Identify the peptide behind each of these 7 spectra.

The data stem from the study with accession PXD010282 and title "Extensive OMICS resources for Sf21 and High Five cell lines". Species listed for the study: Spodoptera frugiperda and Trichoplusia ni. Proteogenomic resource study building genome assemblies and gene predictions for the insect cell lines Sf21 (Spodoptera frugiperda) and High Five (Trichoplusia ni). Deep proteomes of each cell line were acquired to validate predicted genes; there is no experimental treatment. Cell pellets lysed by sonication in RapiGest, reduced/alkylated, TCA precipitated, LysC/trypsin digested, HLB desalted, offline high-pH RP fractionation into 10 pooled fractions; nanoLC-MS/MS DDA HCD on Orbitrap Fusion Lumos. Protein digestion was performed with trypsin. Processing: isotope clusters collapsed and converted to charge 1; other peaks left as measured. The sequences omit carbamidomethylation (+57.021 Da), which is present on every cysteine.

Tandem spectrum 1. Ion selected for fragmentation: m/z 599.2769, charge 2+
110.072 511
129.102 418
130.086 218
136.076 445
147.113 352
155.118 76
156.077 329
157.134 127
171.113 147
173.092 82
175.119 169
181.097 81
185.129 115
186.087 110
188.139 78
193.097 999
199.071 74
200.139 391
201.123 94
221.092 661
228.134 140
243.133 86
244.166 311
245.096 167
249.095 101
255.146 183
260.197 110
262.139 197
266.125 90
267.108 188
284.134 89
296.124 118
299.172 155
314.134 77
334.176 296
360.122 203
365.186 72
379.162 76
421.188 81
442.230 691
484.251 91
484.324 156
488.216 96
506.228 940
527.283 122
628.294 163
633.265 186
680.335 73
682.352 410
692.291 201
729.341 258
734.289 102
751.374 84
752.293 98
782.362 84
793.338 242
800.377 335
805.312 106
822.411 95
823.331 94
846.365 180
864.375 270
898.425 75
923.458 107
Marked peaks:
- y1, 147.113
- y2, 262.139
- y4, 506.228
- y6, 692.291
- y7, 793.338
- y8, 864.375
- b2, 221.092
- b3, 334.176
- y1-18, 129.102
- y1-17, 130.086
- y4-64, 442.230
- y4-18, 488.216
- y6-64, 628.294
- y7-64, 729.341
- y8-64, 800.377
- y8-18, 846.365
- a2, 193.097
- internal PM[Oxidation]D, 360.122
- immonium Y, 136.076
Suggested sequence: GYIATGEPM[Oxidation]DK (confidence 99%)
Stretches of unproven order: G1-Y2, G6-E7, P8-M9

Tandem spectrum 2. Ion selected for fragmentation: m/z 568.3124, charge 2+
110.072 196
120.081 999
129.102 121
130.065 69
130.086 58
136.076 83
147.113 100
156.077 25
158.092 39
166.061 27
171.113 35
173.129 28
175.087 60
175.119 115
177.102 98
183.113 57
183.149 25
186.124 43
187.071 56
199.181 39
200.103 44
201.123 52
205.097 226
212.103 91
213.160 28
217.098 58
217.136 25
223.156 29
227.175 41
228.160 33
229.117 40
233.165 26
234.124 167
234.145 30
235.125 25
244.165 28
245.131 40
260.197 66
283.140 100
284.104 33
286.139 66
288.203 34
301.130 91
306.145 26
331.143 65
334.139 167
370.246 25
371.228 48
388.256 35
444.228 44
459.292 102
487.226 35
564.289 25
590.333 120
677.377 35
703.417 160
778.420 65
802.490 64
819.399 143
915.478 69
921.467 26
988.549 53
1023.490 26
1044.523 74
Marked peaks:
- y1, 147.113
- y2, 260.197
- y3, 388.256
- y4, 459.292
- y5, 590.333
- y6, 703.417
- y7, 802.490
- y9, 988.549
- b2, 205.097
- b3, 334.139
- y1-18, 129.102
- y1-17, 130.086
- y3-18, 370.246
- y3-17, 371.228
- a2, 177.102
- a3, 306.145
- internal GE, 187.071
- internal AQ, 200.103
- internal EV-28, 201.123
- internal VL, 213.160
- internal LM-28, 217.136
- internal EV, 229.117
- internal LM, 245.131
- internal GEV, 286.139
- internal MAQ, 331.143
- internal LMAQ, 444.228
- immonium F, 120.081
Suggested sequence: FGEVLMAQLK (confidence 99%)
Stretches of unproven order: none

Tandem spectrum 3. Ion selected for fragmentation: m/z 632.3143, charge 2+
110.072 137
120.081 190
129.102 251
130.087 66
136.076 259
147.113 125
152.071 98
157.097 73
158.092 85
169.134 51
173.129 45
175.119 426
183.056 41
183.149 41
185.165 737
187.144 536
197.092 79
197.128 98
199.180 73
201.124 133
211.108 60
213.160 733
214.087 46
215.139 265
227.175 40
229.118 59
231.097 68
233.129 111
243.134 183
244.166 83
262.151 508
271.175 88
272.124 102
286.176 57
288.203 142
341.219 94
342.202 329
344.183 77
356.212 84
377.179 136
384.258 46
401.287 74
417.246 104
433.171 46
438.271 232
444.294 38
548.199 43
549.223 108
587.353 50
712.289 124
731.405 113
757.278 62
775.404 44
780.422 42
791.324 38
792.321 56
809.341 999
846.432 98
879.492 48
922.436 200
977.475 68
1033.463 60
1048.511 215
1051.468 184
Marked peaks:
- y1, 175.119
- y2, 262.151
- y3, 377.179
- y5, 549.223
- y6, 712.289
- y7, 809.341
- y9, 1051.468
- b2, 213.160
- b3, 342.202
- y1-17, 158.092
- y7-18, 791.324
- y7-17, 792.321
- y9-18, 1033.463
- a2, 185.165
- internal LE-28, 215.139
- internal LE, 243.134
- internal PYGD, 433.171
- internal PYGDD, 548.199
- immonium Y, 136.076
Suggested sequence: VLELPYGDDSR (confidence 99%)
Stretches of unproven order: V1-L2, G7-D8

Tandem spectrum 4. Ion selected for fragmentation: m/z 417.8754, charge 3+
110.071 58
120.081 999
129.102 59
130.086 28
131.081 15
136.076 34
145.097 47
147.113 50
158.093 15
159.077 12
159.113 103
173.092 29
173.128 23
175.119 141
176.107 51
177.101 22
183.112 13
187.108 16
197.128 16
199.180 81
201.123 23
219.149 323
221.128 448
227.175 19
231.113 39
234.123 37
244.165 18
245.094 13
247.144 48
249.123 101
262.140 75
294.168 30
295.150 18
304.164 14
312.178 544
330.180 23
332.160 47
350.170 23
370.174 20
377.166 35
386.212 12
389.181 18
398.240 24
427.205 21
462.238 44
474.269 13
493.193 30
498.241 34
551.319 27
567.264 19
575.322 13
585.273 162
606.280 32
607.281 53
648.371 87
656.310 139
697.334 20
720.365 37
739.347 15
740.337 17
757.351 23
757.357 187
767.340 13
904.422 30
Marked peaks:
- y1, 175.119
- y2, 312.178
- y3, 427.205
- y4, 498.241
- y5, 585.273
- y6, 656.310
- y7, 757.357
- y8, 904.422
- b2, 247.144
- y1-17, 158.093
- y2-18, 294.168
- y2-17, 295.150
- y5-18, 567.264
- y7-18, 739.347
- y7-17, 740.337
- y7-18^2+, 370.174
- b3-18, 330.180
- a2, 219.149
- internal AS-28, 131.081
- internal TA-28, 145.097
- internal AS, 159.077
- internal TA, 173.092
- internal VT-28, 173.128
- internal VT-18, 183.112
- internal VT, 201.123
- internal TF-28, 221.128
- internal TF-18, 231.113
- internal TF, 249.123
- internal TFT-18, 332.160
- internal TFT, 350.170
- immonium H, 110.071
- immonium F, 120.081
Suggested sequence: FVTFTASADHR (confidence 99%)
Stretches of unproven order: F1-V2

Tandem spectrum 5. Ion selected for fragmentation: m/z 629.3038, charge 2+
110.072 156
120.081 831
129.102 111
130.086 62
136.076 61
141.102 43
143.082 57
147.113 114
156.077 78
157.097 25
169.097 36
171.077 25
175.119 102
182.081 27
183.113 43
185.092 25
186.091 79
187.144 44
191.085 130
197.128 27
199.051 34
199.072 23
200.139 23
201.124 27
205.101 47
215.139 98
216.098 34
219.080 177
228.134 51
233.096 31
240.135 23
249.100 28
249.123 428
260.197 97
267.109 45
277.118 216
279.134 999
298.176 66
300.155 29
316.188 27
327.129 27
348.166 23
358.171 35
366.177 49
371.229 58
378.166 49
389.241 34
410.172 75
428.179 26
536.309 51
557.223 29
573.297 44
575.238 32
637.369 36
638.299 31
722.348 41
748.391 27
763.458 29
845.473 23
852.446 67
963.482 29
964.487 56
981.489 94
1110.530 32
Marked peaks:
- y1, 147.113
- y2, 260.197
- y3, 389.241
- y4, 536.309
- y7, 852.446
- y8, 981.489
- y9, 1110.530
- b2, 277.118
- y1-18, 129.102
- y1-17, 130.086
- y3-18, 371.229
- y6-17, 748.391
- y8-18, 963.482
- a2, 249.123
- a3, 378.166
- immonium F, 120.081
Suggested sequence: FEESQTFELK (confidence 99%)
Stretches of unproven order: S4-T6

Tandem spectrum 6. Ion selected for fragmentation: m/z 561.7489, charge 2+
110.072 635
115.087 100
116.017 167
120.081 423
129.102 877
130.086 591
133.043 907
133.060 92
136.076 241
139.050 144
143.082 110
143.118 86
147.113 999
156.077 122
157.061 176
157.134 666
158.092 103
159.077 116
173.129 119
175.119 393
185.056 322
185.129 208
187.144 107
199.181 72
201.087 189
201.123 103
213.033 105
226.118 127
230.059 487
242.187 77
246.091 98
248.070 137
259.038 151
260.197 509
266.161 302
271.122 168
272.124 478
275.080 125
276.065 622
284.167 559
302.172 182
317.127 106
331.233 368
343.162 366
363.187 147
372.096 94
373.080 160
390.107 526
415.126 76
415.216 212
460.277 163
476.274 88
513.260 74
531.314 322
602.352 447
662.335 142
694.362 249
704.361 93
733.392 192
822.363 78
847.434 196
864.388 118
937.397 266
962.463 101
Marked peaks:
- y1, 147.113
- y2, 260.197
- y3, 331.233
- y4, 460.277
- y5, 531.314
- y5^2+, 266.161
- y6, 602.352
- y7, 733.392
- y8, 847.434
- y9, 962.463
- b2, 276.065
- b3, 390.107
- y1-18, 129.102
- y1-17, 130.086
- y2-18, 242.187
- y8-18^2+, 415.216
- b3-18, 372.096
- b3-17, 373.080
- a1, 133.043
- a2, 248.070
- internal AA-28, 115.087
- internal AA, 143.082
- internal AI-28, 157.134
- internal AI, 185.129
- internal AE, 201.087
- internal NM, 246.091
- internal AAE, 272.124
- internal NMA, 317.127
- internal AAEA, 343.162
Suggested sequence: CDNMAAEAIK (confidence 99%)
Stretches of unproven order: none

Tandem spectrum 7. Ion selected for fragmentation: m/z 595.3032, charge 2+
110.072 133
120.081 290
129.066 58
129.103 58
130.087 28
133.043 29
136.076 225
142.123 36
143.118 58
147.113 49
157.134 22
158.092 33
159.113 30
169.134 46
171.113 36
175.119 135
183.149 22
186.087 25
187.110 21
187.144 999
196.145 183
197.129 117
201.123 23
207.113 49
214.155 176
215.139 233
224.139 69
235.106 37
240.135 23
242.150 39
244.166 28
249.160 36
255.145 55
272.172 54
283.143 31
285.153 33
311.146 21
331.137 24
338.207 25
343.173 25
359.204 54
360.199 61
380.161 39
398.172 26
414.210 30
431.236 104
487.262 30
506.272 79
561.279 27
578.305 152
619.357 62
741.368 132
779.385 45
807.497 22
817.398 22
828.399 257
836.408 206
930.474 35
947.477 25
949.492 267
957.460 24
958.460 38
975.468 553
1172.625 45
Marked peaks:
- y1, 175.119
- y3, 360.199
- y4, 431.236
- y5, 578.305
- y6, 741.368
- y7, 828.399
- y8, 975.468
- b2, 215.139
- y1-17, 158.092
- y3-17, 343.173
- y4-17, 414.210
- y5-17, 561.279
- y8-18, 957.460
- b2-18, 197.129
- a2, 187.144
- internal AG, 129.066
- internal GQ, 186.087
- internal FS-28, 207.113
- internal FS, 235.106
- internal FSY-18, 380.161
- internal FSY, 398.172
- immonium F, 120.081
- immonium Y, 136.076
Suggested sequence: TIFSYFAGQR (confidence 99%)
Stretches of unproven order: T1-I2, G8-Q9